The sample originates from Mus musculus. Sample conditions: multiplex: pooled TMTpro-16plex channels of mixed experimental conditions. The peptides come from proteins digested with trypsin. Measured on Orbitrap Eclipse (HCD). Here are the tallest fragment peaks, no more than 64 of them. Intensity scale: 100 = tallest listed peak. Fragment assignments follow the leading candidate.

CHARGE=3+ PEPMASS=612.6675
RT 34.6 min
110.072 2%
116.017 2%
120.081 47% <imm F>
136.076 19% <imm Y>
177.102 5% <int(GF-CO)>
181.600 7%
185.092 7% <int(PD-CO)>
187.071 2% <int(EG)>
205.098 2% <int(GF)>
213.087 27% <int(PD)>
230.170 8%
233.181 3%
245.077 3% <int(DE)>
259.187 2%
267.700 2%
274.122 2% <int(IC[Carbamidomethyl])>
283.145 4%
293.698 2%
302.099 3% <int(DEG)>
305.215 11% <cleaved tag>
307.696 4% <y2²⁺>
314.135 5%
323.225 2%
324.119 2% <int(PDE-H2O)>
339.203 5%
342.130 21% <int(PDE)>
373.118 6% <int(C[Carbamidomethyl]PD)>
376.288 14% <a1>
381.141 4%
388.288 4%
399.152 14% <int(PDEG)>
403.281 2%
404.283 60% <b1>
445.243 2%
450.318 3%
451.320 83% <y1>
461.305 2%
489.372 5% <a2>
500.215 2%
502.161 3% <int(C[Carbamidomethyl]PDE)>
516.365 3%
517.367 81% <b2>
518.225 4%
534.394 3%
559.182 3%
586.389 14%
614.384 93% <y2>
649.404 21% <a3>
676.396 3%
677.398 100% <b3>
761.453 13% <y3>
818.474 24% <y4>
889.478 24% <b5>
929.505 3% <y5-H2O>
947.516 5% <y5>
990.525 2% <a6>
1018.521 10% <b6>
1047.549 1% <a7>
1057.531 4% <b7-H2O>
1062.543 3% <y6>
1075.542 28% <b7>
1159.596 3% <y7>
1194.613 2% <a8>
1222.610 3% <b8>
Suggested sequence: [TMTpro]-VIC[Carbamidomethyl]PDEGFYK[TMTpro]
Chance of being right: 0.99
Alternatives: none found
Modifications: a TMTpro tag on the N-terminus, carbamidomethylation on C3 and a TMTpro tag on K10
Intensity explained: 89%
Bonds covered: 9 of 9
Species: Mus musculus
Specificity: one end was not made by the enzyme
Order not shown by the fragments: none